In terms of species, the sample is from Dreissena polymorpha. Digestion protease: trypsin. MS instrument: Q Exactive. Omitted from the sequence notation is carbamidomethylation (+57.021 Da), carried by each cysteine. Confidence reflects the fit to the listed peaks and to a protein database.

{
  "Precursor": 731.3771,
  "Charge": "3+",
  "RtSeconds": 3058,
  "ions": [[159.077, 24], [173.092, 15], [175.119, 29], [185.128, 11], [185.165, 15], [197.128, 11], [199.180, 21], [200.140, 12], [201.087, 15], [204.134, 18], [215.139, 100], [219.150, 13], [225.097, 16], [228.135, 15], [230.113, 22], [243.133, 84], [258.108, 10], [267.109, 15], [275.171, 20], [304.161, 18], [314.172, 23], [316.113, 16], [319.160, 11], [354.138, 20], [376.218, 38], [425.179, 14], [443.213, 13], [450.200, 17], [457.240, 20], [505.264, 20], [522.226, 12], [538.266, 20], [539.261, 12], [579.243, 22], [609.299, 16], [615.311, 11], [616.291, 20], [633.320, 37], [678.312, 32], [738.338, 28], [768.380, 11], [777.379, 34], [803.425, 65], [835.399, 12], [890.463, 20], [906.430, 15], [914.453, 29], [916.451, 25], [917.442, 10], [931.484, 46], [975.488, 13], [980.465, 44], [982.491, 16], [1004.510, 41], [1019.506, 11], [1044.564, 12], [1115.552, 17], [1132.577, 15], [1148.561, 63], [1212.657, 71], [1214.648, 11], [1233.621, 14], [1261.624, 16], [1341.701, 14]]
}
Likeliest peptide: LEAELASHEPAIQAVQETGAK (confident, 99%)
Mods: none
Calculated mass: 2191.1121 Da
Error: -1.2 ppm
Backbone bonds with an ion: 13 of 20
Assigned peaks: 275.171 (y3); 376.218 (y4); 505.264 (y5); 633.320 (y6); 803.425 (y8); 931.484 (y9); 1044.564 (y10); 1212.657 (y12); 1341.701 (y13); 975.488 (y19++); 243.133 (b2); 314.172 (b3); 443.213 (b4); 980.465 (b9); 539.261 (b10++); 1148.561 (b11); 1261.624 (b12); 200.140 (y2-H2O); 615.311 (y6-H2O); 616.291 (y6-NH3); 914.453 (y9-NH3); 457.240 (y9-H2O++); 215.139 (a2); 159.077 (int AS); 173.092 (int EA-CO); 185.128 (int LA); 201.087 (int EA); 225.097 (int SH); 228.135 (int VQ); 230.113 (int TGA); 258.108 (int QE); 267.109 (int HE); 354.138 (int SHE); 425.179 (int ASHE)